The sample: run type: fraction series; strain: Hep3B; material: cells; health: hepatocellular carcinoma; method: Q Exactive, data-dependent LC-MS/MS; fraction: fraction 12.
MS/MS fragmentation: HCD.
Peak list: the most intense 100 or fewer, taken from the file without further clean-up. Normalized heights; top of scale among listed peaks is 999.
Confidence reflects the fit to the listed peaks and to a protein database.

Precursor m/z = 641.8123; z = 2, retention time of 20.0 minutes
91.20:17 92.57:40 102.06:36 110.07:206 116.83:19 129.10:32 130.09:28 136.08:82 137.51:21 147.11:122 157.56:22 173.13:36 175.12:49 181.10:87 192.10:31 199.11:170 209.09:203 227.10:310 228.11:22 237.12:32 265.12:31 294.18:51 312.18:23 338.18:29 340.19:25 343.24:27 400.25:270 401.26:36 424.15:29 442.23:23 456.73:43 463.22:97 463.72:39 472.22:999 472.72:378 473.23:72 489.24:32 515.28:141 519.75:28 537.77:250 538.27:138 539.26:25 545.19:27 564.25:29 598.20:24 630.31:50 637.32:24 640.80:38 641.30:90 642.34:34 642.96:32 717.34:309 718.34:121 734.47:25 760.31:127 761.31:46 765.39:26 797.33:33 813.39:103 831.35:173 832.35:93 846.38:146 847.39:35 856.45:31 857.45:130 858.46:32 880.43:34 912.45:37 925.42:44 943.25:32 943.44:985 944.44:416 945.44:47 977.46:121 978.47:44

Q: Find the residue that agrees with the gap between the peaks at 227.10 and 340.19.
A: The peaks are 113.09 apart, matching leucine or isoleucine (L/I) with residue mass 113.08.

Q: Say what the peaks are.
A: 102.06 (a1), 129.10 (y1-H2O), 130.09 (y1-NH3), 147.11 (y1), 199.11 (a2), 209.09 (b2-H2O), 227.10 (b2), 228.11 (b2 13C), 340.19 (b3), 343.24 (y3), 400.25 (y4), 401.26 (y4 13C), 463.22 (y9-H2O++), 463.72 (y9-H2O++ 13C), 472.22 (y9++), 472.72 (y9++ 13C), 473.23 (y9++ 13C2), 515.28 (y5), 519.75 (y10-H2O++), 630.31 (y6), 717.34 (y7), 718.34 (y7 13C), 846.38 (y8), 847.39 (y8 13C), 925.42 (y9-H2O), 943.44 (y9), 944.44 (y9 13C), 945.44 (y9 13C2)

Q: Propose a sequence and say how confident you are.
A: EPIPESN[Deamidated]DGPVK (prob. 0.99)

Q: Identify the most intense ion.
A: It is y9++ at m/z 472.22: the last 9 residues (PESNDGPVK), charge 2+.

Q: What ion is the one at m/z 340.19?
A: The peak at m/z 340.19 belongs to b3, i.e. the first 3 residues (EPI), charge 1+.

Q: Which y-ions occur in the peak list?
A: y1, y3, y4, y5, y6, y7, y8 and y9.